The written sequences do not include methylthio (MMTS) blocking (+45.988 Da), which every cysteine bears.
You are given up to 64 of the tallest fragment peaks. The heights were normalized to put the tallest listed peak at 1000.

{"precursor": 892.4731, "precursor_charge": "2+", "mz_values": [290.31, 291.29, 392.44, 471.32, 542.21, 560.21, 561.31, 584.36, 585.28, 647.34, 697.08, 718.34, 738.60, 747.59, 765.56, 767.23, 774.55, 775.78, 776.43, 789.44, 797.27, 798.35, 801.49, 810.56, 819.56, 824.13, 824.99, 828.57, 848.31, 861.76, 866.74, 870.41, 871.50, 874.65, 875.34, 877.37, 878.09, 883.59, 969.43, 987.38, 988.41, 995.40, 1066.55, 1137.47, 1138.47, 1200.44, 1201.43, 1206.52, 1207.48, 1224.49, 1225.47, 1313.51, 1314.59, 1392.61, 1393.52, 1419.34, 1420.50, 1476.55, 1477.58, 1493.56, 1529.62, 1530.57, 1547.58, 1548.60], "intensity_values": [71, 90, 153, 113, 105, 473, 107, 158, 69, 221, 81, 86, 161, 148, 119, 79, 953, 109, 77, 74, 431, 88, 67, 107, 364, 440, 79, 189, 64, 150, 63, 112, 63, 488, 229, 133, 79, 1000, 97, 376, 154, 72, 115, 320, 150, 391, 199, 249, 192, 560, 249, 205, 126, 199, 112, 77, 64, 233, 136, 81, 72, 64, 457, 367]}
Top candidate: HVAYIGRPTAASPATGSK (0.99)
Modifications: none; Formula: C78H126N24O24; Precursor mass error: -3.4 ppm; Species: Bemisia tabaci; Precursor neutral mass: 1782.932 Da; Stretches of unproven order: G6-R7, P8-T9, P13-A14, G16-S17
Fragment assignments: 471.32: b4; 542.21: y6-18; 560.21: y6; 561.31: y6 isotope; 584.36: b5; 585.28: b5 isotope; 647.34: y7; 718.34: y8; 774.55: y16^2+; 789.44: y9; 797.27: b7; 798.35: b7 isotope; 819.56: b17^2+; 824.13: y17^2+; 877.37: b8-17; 883.59: parent-18^2+; 969.43: y11-18; 987.38: y11; 988.41: y11 isotope; 995.40: b9; 1066.55: b10; 1137.47: b11; 1138.47: b11 isotope; 1200.44: y13; 1201.43: y13 isotope; 1206.52: b12-18; 1224.49: b12; 1225.47: b12 isotope; 1313.51: y14; 1314.59: y14 isotope; 1392.61: b14; 1393.52: b14 isotope; 1476.55: y15; 1477.58: y15 isotope; 1493.56: b15; 1529.62: y16-18; 1547.58: y16; 1548.60: y16 isotope

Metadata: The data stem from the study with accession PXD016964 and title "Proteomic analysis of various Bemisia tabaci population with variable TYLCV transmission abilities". Derived from Bemisia tabaci. Experimental condition: material: whole adult insects; medium: cotton seedlings. Protease for the digest: trypsin. The data come from LTQ Orbitrap Velos. Fragment m/z values are accurate only to about 0.5.